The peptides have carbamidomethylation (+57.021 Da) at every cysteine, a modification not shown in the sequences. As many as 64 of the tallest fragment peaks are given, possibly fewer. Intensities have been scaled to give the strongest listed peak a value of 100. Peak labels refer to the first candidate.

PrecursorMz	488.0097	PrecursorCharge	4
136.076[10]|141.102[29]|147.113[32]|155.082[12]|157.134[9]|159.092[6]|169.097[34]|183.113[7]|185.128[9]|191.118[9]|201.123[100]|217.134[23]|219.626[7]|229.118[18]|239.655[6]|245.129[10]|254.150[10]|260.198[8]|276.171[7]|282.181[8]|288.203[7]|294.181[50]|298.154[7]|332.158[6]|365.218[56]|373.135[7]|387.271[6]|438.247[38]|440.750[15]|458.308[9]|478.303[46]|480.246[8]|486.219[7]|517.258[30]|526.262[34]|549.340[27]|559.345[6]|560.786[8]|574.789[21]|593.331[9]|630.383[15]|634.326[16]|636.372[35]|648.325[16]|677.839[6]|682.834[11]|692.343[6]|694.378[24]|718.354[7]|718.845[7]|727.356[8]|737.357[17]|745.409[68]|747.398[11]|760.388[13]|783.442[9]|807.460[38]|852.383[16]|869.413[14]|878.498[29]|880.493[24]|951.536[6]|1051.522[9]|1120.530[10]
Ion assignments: 147.113 = y1 +K | 294.181 = y2 +F | 365.218 = y3 +A | 183.113 = y3^2 | 478.303 = y4 +L | 239.655 = y4^2 | 549.340 = y5 +A | 636.372 = y6 +S | 783.442 = y7 +F | 880.493 = y8 +P | 440.750 = y8^2 | 951.536 = y9 +A | 276.171 = y2-H2O | 438.247 = b4-H2O | 219.626 = b4-H2O^2 | 737.357 = b7-H2O | 852.383 = b8-H2O | 1051.522 = b10-H2O | 526.262 = b10-H2O^2 | 574.789 = b11-H2O^2 | 648.325 = b12-H2O^2 | 727.356 = b14-H2O^2 | 141.102 = int. AP-CO | 157.134 = int. AL-CO | 169.097 = int. AP | 185.128 = int. AL | 217.134 = int. PF-CO | 245.129 = int. PF | 332.158 = int. PFS
Top candidate: EAVRPSDDKAPFSALAFK (0.99)
Modifications: none; Molecular formula: C88H137N23O27; Calculated monoisotopic mass: 1948.0054 Da; Precursor error: +2.2 ppm; Bond coverage: 9 of 17; Precursor neutral mass: 1948.010 Da

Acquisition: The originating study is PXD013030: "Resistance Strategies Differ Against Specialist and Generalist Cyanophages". The sample: organism: Synechococcus; treatment: cyanophage infection. Digested with trypsin. MS2 spectra: HCD, acquired on Q Exactive.